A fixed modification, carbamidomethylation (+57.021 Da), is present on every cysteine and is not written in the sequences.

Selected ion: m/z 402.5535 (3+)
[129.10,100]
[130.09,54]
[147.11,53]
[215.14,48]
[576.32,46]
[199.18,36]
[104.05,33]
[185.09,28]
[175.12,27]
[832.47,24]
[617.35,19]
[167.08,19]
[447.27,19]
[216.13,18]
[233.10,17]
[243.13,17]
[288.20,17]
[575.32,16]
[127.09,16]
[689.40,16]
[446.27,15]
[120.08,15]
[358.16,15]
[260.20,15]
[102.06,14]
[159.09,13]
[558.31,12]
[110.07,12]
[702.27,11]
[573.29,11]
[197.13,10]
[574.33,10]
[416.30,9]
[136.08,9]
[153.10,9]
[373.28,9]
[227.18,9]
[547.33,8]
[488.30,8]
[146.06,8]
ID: LEMSKEDLLK
Match confidence: 99%
Chemical formula: C52H92N12O18S | Share of listed intensity explained: 48% | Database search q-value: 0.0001 | Protein: threonine--tRNA ligase (NCU02380, V5IKE8) | Location: 217-226 | Taxon: Neurospora crassa | Neutral mass: 1204.639 Da | Stretches of unproven order: L1-E2, S4-K5
Labelled peaks: 102.06: imm. E; 104.05: imm. M; 129.10: y1-H2O; 130.09: y1-NH3; 147.11: y1; 215.14: a2; 243.13: b2; 260.20: y2; 358.16: int. EDL; 373.28: y3; 488.30: y4; 617.35: y5; 832.47: y7

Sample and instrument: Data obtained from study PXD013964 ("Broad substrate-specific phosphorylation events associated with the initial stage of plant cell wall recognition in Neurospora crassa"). Organism: Neurospora crassa. The sample: strain: FGSC 2489; genotype: wild type; medium: Vogel's salts, pre-grown on 2% sucrose; treatment: glucomannodextrins; dose: 2 mM; time: 2 minute. Digestion enzyme: trypsin. These spectra were measured on Q Exactive.